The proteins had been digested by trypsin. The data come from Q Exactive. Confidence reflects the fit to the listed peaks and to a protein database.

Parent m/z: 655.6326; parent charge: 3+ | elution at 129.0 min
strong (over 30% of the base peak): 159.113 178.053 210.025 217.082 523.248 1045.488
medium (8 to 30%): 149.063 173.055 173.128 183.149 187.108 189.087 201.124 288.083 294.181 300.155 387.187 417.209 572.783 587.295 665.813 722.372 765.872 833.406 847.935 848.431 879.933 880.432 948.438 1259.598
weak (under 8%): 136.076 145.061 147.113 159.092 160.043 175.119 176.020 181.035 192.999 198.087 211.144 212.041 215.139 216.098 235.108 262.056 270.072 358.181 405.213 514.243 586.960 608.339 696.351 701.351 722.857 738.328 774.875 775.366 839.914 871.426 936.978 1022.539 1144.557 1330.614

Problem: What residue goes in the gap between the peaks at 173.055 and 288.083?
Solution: A residue mass of 115.027, that of aspartate (D), matches the observed gap of 115.028.

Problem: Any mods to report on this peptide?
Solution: Yes, it is modified: carbamidomethylation on C13.

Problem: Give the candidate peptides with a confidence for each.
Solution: DGDFSLADVPDHC[Carbamidomethyl]TLFR [99%]

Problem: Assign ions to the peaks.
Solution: 145.06 -> a2 | 173.06 -> b2 | 175.12 -> y1 | 270.07 -> b3-18 | 288.08 -> b3 | 300.16 -> int(LAD) | 387.19 -> int(SLAD) | 417.21 -> y6^2 | 514.24 -> y8-18^2 | 523.25 -> y8^2 | 572.78 -> y9^2 | 665.81 -> y11^2 | 696.35 -> y5 | 765.87 -> y13^2 | 833.41 -> y6 | 948.44 -> y7 | 1045.49 -> y8 | 1144.56 -> y9 | 1330.61 -> y11

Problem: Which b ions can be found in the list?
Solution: b2 and b3.

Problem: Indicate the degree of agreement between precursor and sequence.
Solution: Compared with the calculated m/z (655.6318), the error amounts to +1.3 ppm.